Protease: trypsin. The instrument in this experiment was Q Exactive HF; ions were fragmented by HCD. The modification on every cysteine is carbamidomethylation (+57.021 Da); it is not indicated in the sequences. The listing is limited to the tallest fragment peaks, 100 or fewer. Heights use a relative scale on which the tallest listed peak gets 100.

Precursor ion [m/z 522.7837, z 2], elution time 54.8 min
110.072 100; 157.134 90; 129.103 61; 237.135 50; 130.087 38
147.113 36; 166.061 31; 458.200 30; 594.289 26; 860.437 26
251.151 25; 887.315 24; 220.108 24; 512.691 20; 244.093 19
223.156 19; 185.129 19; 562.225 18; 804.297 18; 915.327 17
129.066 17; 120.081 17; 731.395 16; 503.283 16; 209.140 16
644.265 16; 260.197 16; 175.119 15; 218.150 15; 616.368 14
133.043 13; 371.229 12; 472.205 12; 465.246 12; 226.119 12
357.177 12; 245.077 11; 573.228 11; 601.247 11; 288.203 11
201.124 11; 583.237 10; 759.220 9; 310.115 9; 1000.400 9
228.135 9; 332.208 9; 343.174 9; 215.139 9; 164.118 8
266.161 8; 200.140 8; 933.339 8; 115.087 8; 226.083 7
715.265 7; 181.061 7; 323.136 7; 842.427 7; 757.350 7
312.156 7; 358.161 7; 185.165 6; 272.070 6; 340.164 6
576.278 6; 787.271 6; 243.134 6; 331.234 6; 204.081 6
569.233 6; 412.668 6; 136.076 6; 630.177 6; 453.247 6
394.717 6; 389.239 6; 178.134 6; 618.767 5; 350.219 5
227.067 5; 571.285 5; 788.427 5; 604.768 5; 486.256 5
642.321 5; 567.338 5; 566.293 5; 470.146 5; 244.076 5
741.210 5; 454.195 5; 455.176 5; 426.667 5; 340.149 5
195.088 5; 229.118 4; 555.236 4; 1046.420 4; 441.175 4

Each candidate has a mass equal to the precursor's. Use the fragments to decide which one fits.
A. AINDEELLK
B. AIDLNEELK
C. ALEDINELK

(C)
Matched ions (b and y): 4 for A, 5 for B and 8 for C.

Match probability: 0.99
Explained peaks:
- 157.134: a2
- 129.103: y1-H2O
- 130.087: y1-NH3
- 147.113: y1
- 860.437: y7
- 185.129: b2
- 731.395: y6
- 503.283: y4
- 260.197: y2
- 616.368: y5
- 371.229: y3-H2O
- 472.205: int. EDIN
- 357.177: int. INE
- 842.427: y7-H2O
- 358.161: int. LED
- 389.239: y3
- 486.256: y4-NH3
- 340.149: int. LED-H2O